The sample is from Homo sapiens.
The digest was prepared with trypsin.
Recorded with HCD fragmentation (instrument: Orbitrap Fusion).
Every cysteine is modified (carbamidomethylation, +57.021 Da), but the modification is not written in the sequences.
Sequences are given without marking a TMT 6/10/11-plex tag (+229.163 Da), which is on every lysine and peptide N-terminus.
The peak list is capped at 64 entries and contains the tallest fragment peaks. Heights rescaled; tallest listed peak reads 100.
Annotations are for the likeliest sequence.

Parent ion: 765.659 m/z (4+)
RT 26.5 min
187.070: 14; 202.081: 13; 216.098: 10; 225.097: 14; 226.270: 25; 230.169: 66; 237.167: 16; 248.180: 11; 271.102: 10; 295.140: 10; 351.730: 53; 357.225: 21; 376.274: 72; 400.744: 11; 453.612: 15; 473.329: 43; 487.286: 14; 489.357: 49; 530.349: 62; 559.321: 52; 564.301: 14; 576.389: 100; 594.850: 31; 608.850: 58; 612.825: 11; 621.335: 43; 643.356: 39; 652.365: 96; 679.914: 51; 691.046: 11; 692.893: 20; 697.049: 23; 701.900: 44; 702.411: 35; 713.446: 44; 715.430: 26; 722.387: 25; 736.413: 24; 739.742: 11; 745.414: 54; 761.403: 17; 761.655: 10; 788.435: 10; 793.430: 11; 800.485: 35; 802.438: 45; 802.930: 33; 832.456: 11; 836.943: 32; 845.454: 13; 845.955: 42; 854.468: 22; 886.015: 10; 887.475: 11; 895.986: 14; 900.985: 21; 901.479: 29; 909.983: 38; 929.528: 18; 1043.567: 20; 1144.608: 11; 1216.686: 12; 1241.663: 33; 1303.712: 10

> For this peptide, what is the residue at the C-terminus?
Residue: lysine (K).

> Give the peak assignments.
376.274 y1
489.357 y2
576.389 y3
713.446 y4
357.225 y4^2+
800.485 y5
400.744 y5^2+
929.528 y6
1043.567 y7
1144.608 y8
1241.663 y9
621.335 y9^2+
901.479 y21^3+
487.286 b5^2+
559.321 b7^2+
1216.686 b8
608.850 b8^2+
1303.712 b9
652.365 b9^2+
701.900 b10^2+
745.414 b11^2+
802.438 b12^2+
845.955 b13^2+
909.983 b14^2+
564.301 y8-17^2+
612.825 y9-17^2+
643.356 b9-18^2+
692.893 b10-18^2+
736.413 b11-18^2+
793.430 b12-18^2+
836.943 b13-18^2+
900.985 b14-18^2+
761.403 prec-17^4+
202.081 int(SN)
216.098 int(SQ)
225.097 int(SH)
230.169 tag ion
761.655 prec-17^4+ isotope

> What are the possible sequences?
  AGKEESGVSVSNSQPTNESHSIK (confidence 0.99)

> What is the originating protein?
Equilibrative nucleoside transporter 1 (SLC29A1, Q99808), residues 261 to 283.

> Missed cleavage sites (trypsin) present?
1, C-terminal to K3.